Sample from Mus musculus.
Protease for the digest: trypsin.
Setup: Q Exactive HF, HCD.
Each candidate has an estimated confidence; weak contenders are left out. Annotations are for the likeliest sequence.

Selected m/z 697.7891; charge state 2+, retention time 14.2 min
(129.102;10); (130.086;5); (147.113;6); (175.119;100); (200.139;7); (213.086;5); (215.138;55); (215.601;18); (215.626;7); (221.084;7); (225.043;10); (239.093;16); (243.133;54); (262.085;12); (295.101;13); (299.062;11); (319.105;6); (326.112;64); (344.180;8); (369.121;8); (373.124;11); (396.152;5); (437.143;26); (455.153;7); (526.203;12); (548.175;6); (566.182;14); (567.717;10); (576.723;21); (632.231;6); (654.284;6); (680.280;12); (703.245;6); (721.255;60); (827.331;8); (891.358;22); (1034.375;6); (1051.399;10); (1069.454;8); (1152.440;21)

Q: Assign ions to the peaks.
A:
* 175.119 = y1 +R
* 326.112 = y2 +C[+47.9847]
* 455.153 = y3 +E
* 721.255 = y5 +HE
* 891.358 = y7 +GI
* 1051.399 = y8 +C[+57.0215]
* 526.203 = y8 2+
* 1152.440 = y9 +T
* 576.723 = y9 2+
* 243.133 = b2 +IE
* 344.180 = b3 +T
* 1069.454 = b9
* 437.143 = y3-H2O
* 566.182 = y4-H2O
* 703.245 = y5-H2O
* 567.717 = y9-H2O 2+
* 632.231 = y10-H2O 2+
* 215.138 = a2
* 262.085 = internal TC[+57.0215]
* 319.105 = internal TC[+57.0215]G
* 396.152 = internal HEE

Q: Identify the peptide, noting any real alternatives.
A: IETC[+57.0215]GIHEEC[+47.9847]R
Reliability: very likely, 90%

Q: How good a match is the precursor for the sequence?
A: Taking 697.7874 as the calculated m/z, the error equals +2.5 ppm.